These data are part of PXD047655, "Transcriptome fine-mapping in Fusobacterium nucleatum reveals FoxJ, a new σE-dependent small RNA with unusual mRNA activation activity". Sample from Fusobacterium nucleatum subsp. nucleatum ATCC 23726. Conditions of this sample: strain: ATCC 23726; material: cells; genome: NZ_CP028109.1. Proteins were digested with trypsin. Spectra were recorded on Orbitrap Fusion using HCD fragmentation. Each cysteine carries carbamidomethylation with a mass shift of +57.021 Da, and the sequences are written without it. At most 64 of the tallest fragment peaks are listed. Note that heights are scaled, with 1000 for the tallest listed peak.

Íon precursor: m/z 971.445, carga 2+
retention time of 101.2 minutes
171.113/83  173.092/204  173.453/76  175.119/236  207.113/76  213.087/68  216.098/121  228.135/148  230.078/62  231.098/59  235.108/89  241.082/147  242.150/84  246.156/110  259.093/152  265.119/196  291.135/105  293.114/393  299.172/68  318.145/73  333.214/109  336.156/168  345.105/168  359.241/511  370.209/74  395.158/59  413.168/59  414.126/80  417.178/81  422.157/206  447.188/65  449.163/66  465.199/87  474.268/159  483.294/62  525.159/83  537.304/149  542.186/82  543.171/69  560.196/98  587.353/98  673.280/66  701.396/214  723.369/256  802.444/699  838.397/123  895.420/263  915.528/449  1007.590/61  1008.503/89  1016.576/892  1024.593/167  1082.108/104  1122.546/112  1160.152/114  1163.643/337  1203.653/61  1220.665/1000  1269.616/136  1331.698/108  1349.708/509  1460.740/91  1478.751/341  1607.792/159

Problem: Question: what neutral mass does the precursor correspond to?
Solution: The value is 1940.875 Da, the product of (m/z − 1.00728) and 2.

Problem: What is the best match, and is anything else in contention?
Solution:
  DGGDSQIFNLGN[+0.9840]GEGFSVK	firm, 99%

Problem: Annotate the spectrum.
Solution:
b3: 230.078
y3: 333.214
b4: 345.105
b5-H2O: 414.126
y5: 537.304
b6-H2O: 542.186
b6-NH3: 543.171
b6: 560.196
b7: 673.280
y7: 723.369
y8: 838.397
y9: 895.420
y10: 1008.503
y11: 1122.546
y12: 1269.616

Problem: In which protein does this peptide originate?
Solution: UDP-glucose 4-epimerase (galE, A0AAX3MAI3), residues 242 to 260.

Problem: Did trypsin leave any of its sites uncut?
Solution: No missed cleavages.

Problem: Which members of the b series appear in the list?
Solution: b3, b4, b6 and b7.